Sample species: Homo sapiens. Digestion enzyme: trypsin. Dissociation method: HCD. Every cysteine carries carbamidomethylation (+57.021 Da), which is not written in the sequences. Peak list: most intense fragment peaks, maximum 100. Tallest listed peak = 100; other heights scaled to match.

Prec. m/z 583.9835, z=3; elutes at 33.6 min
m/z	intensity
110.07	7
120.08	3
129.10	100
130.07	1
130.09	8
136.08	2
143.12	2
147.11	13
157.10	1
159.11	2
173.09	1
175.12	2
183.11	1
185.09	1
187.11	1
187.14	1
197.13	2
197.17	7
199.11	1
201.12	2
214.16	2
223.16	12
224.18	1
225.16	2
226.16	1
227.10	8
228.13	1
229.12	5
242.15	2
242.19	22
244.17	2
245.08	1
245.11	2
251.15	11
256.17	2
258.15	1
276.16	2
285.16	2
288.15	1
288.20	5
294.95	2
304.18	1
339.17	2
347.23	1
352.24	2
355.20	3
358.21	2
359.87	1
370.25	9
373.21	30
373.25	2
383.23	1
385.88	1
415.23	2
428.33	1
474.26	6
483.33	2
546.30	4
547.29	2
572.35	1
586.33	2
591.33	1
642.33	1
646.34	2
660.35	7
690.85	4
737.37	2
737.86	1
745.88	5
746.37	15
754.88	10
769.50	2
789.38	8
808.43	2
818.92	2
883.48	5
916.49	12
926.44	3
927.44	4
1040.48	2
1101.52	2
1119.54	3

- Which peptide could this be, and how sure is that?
  - LKQLNLNHEWTPEK | firm, 99%

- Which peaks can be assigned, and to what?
  110.07 -> immonium H, 129.10 -> y1-H2O, 130.07 -> y2-NH3(2+), 130.09 -> y1-NH3, 147.11 -> y1, 187.11 -> y3(2+), 199.11 -> int(TP), 214.16 -> int(QL-CO), 224.18 -> b2-H2O, 225.16 -> b2-NH3, 227.10 -> int(PE), 228.13 -> int(LN), 229.12 -> y4-NH3(2+), 242.15 -> int(QL), 242.19 -> b2, 258.15 -> y2-H2O, 276.16 -> y2, 352.24 -> b3-H2O, 355.20 -> y3-H2O, 370.25 -> b3, 373.21 -> y3, 474.26 -> y4, 483.33 -> b4, 642.33 -> y5-H2O, 690.85 -> y11(2+), 745.88 -> y12-H2O(2+), 746.37 -> y12-NH3(2+), 754.88 -> y12(2+), 789.38 -> y6, 818.92 -> y13(2+), 926.44 -> y7, 1040.48 -> y8

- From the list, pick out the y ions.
  y1, y2, y3, y4, y6, y7, y8, y11, y12 and y13.

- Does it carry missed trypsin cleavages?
  1, namely after K2.